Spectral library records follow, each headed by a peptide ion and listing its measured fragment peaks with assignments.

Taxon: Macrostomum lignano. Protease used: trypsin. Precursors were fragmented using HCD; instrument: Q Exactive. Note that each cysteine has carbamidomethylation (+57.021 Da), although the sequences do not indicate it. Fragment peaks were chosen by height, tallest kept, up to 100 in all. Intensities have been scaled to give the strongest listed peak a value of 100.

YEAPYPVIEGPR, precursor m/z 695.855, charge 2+
101.072	10	?
102.056	9	immonium E
110.072	16	?
115.087	5	?
120.081	33	?
129.066	7	?
129.102	24	?
130.086	4	?
133.043	5	?
136.076	94	immonium Y
141.102	17	internal AP-CO
143.118	4	?
147.113	8	?
155.082	4	internal GP
157.097	4	?
158.093	5	y1-NH3
159.077	8	?
159.092	5	?
159.113	8	?
169.097	19	internal AP
169.134	11	internal PV-CO
171.076	7	?
171.113	6	?
171.149	7	?
173.128	7	?
175.119	29	y1
176.020	7	?
177.102	7	?
178.053	11	?
183.113	10	?
183.149	5	?
184.073	4	?
185.165	4	?
186.088	7	?
187.108	7	?
189.087	6	?
194.031	5	?
197.129	20	internal PV
198.087	9	?
199.145	6	?
201.087	4	internal EA
201.124	8	?
210.025	9	?
212.103	5	?
213.088	6	?
214.155	5	?
215.139	17	internal IE-CO
216.098	12	?
217.082	5	?
225.124	8	internal IE-H2O
226.119	6	?
228.098	4	?
228.135	4	?
230.078	9	?
231.098	7	?
233.129	56	internal PY-CO
243.134	9	internal IE
246.127	8	?
250.119	13	?
261.123	24	internal PY
261.156	5	?
265.118	58	a2
269.161	6	?
274.121	10	?
278.114	8	?
293.113	83	b2
297.155	7	?
312.154	7	?
329.146	7	?
329.194	23	y3
332.161	6	internal APY
340.151	5	?
364.150	12	b3
377.181	6	?
384.224	22	y7++
407.229	9	?
458.236	10	y4
458.308	5	?
465.755	5	y8++
486.340	8	?
506.799	12	?
571.321	15	y5
607.289	5	?
636.840	5	?
670.389	10	y6
723.425	5	?
751.376	5	?
767.442	100	y7
774.409	4	?
822.495	4	?
862.417	7	?
912.493	7	y8-H2O
913.444	5	?
930.506	21	y8
961.479	4	?
961.978	6	?
997.574	4	?
1025.576	5	?
1027.558	71	y9
1098.597	23	y10
Confidence in the match: 0.99

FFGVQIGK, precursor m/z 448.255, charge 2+
101.071	5	immonium Q
103.055	2	?
120.081	100	immonium F
129.102	5	y1-H2O
130.086	1	y1-NH3
147.113	2	y1
157.097	5	internal GV
178.053	2	?
179.997	1	?
186.124	2	y2-H2O
204.134	7	y2
205.097	1	internal FG
214.155	2	?
228.134	2	internal VQ
267.149	22	a2
285.155	17	internal GVQ
295.144	2	b2
304.165	1	internal FGV
317.218	8	y3
352.165	1	b3
362.025	1	?
398.239	1	internal GVQI
427.266	2	y4-H2O
428.249	4	y4-NH3
432.224	3	internal FGVQ
445.276	3	y4
544.345	1	y5
601.366	14	y6
748.434	5	y7
Confidence in the match: 0.99

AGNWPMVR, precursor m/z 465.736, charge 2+
101.072	5	a2
102.055	5	?
104.053	1	immonium M
110.072	9	?
116.071	2	?
120.081	23	?
129.066	12	b2
129.102	6	?
130.065	7	?
132.081	1	?
136.076	8	?
143.118	2	?
156.077	2	?
157.134	11	?
158.092	7	y1-NH3
159.077	1	?
159.092	26	immonium W
162.103	4	?
166.086	12	?
169.077	1	?
169.134	1	?
170.060	5	?
171.113	6	?
172.072	5	?
173.128	1	?
175.119	34	y1
183.113	6	?
185.128	7	?
187.071	4	?
187.144	4	?
197.129	1	?
199.181	2	?
200.139	7	?
201.106	2	?
201.123	2	?
203.103	6	?
209.672	31	?
209.685	2	?
211.108	2	?
215.114	1	a3
215.139	4	?
219.150	2	?
221.093	1	?
221.104	4	?
227.103	1	?
227.176	2	?
228.134	22	?
229.101	5	?
229.118	2	?
231.098	4	?
233.165	4	?
235.107	4	?
235.120	2	?
235.144	4	?
239.081	1	?
243.109	22	b3
243.135	2	?
256.108	4	?
257.161	2	y2-NH3
261.160	4	?
263.103	4	?
263.140	1	?
270.121	1	?
273.135	12	?
274.188	2	y2
277.118	2	?
281.113	7	?
284.102	2	?
296.197	4	?
300.156	7	?
301.130	1	?
328.169	2	internal PMV
341.125	2	?
341.219	2	?
342.198	2	?
347.167	8	?
366.157	1	?
384.167	6	?
401.193	10	a4
405.227	7	y3
409.281	4	?
429.189	2	b4
476.210	11	?
485.251	7	y4-NH3
502.281	100	y4
531.291	1	?
568.287	2	?
585.335	1	?
586.338	2	?
589.296	12	?
671.335	1	y5-NH3
679.438	1	?
683.392	2	?
688.361	16	y5
702.378	13	?
716.395	4	?
785.376	2	y6-NH3
816.425	10	?
842.396	4	y7-NH3
859.422	4	y7
Confidence in the match: 0.99

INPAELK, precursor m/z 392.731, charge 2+
102.055	4	immonium E
110.072	22	?
120.081	28	?
124.076	8	?
129.102	49	y1-H2O
130.086	16	y1-NH3
136.076	24	?
141.102	32	?
147.113	21	y1
149.023	100	?
155.118	8	?
167.034	8	?
169.097	28	?
178.053	7	?
183.113	47	?
187.144	8	?
200.139	12	a2
211.108	28	b2-NH3
212.041	4	?
222.123	6	?
228.134	29	b2
234.145	4	?
260.197	34	y2
279.169	20	y5++
298.140	61	internal PAE
319.163	23	?
331.177	11	?
371.228	12	y3-H2O
376.197	13	?
383.228	13	?
389.239	9	y3
411.223	18	internal PAEL
412.183	6	internal NPAE
460.276	12	y4
557.329	64	y5
671.376	12	y6
Confidence in the match: 0.99

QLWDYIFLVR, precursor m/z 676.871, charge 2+
101.071	17	a1
103.039	16	?
115.076	6	?
120.081	24	immonium F
129.066	14	?
129.103	8	?
130.065	12	?
133.086	37	?
136.076	15	immonium Y
141.066	10	?
159.092	100	immonium W
160.043	17	?
175.119	47	y1
176.020	20	?
178.053	33	?
184.073	11	?
187.086	12	?
194.030	10	?
196.144	63	?
197.128	50	?
210.025	46	?
212.040	37	?
214.155	84	a2
215.127	16	?
224.139	47	b2-H2O
242.150	17	b2
274.187	11	y2
285.086	12	?
302.113	19	internal WD
330.116	14	?
387.271	13	y3
525.244	11	b4-H2O
526.229	16	b4-NH3
534.339	48	y4
647.424	39	y5
667.862	17	precursor-H2O++
810.486	49	y6
925.511	47	y7
1111.592	81	y8
Confidence in the match: 0.99

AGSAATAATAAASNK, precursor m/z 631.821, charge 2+
101.071	25	a2
102.055	9	?
110.072	38	?
120.081	7	?
127.039	8	?
129.066	29	b2
129.102	100	y1-H2O
130.087	19	y1-NH3
131.082	8	internal SA-CO
136.062	7	?
136.076	71	?
141.066	9	internal SA-H2O
143.082	10	internal AA
145.097	11	internal AT-CO
147.076	7	?
147.113	37	y1
155.081	11	internal AT-H2O
159.076	28	internal SA
167.081	9	?
169.097	19	?
171.113	6	?
173.092	16	internal AT
175.119	58	?
184.108	7	?
185.092	7	?
187.071	8	?
187.090	8	?
195.076	22	?
195.087	6	?
198.087	60	b3-H2O
198.124	7	?
201.124	6	?
210.026	47	?
210.743	8	?
210.755	97	?
210.768	33	?
210.777	36	?
210.785	16	?
210.794	8	?
212.041	6	?
212.103	7	internal SAA-H2O
213.087	10	?
216.098	46	b3
221.092	7	?
224.103	11	?
226.119	40	?
230.114	10	internal SAA
241.130	25	?
242.114	12	?
244.130	6	y2-NH3
259.141	12	a4
261.156	21	y2
269.125	56	b4-H2O
283.140	7	?
287.135	32	b4
288.203	7	?
289.162	8	?
295.140	12	?
297.156	9	?
305.181	8	?
313.151	31	?
315.166	21	internal AATA
331.161	8	y3-NH3
340.162	25	b5-H2O
343.162	7	?
348.189	37	y3
352.161	7	?
358.171	10	b5
366.177	7	?
368.193	11	?
386.203	6	?
396.188	6	?
398.204	8	?
416.214	8	?
419.225	30	y4
420.220	12	?
423.198	11	?
441.210	23	b6-H2O
462.231	19	?
469.240	8	?
479.752	7	y11-H2O++
487.252	7	?
490.262	27	y5
512.247	9	b7-H2O
515.258	29	?
540.278	9	?
561.300	23	y6
590.268	6	?
622.820	8	precursor-H2O++
662.348	34	y7
715.371	8	y8-H2O
721.332	8	?
733.385	66	y8
739.338	6	?
804.420	49	y9
836.365	8	?
905.470	80	y10
958.496	7	y11-H2O
976.510	40	y11
986.436	36	?
Confidence in the match: 0.99